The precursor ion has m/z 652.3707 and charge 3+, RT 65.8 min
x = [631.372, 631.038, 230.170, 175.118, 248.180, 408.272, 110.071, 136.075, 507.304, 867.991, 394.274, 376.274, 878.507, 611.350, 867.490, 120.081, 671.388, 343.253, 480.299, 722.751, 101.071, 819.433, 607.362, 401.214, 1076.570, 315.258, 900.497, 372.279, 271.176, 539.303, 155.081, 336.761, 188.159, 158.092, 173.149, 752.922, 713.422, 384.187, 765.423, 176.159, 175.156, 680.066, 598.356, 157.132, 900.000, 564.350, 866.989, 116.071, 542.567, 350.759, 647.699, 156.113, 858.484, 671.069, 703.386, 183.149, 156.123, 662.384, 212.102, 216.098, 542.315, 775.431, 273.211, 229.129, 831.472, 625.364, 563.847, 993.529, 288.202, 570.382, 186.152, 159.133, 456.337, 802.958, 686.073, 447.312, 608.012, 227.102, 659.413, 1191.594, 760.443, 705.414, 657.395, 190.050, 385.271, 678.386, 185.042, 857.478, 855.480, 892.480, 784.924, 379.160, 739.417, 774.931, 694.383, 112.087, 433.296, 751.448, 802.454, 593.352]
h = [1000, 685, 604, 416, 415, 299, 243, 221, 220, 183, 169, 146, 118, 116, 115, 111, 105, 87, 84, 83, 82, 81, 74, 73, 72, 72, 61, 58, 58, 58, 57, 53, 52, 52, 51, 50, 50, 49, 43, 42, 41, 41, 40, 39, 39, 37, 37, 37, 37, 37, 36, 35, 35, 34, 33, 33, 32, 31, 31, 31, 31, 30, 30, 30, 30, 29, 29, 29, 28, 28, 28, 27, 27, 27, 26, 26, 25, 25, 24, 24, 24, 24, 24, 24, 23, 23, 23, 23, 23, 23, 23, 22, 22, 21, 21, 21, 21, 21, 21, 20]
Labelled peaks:
175.118: y1 +R
288.202: y2 +I
678.386: y5 +QYV
765.423: y6 +S
878.507: y7 +L
993.529: y8 +D
343.253: b1 +(+229.16)-L
350.759: b2^2+ +K(+229.16)
408.272: b3^2+ +D
539.303: b5^2+ +M(+15.99)D
703.386: b8^2+ +LSQ
784.924: b9^2+ +Y
158.092: y1-NH3
271.176: y2-NH3
1076.570: y9-CH4SO
1191.594: y10-CH4SO
694.383: b8-H2O^2+
315.258: a1
631.038: parent-CH4SO^3+
101.071: immonium Q
112.087: immonium R-NH3
136.075: immonium Y
230.170: cleaved tag
631.372: parent-CH4SO^3+ 13C
Shortlist:
1. (+229.16)-LK(+229.16)DM(+15.99)DLSQYVIR | confident
Modifications: a TMT 6/10/11-plex tag on the N-terminus, a TMT 6/10/11-plex tag on K2 and oxidation on M4
Chemical formula: C81[13C]8H149N19[15N]2O25S
Precursor mass error: -3.1 ppm
Share of listed intensity explained: 49%
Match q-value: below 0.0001
Protein: RNA cytidine acetyltransferase (Nat10, Q8K224)
Location: 955-966
Protein's organism: Mus musculus

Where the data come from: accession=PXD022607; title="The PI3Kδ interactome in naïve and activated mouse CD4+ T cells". The sample was taken from Mus musculus. The sample: material: CD4+ T cell blasts; extract: streptavidin affinity purification; mixed: p110δ-AviTag vs control pull-down, unstimulated vs TCR-stimulated. The protease used was trypsin. Instrument: Q Exactive Plus; fragmentation: HCD.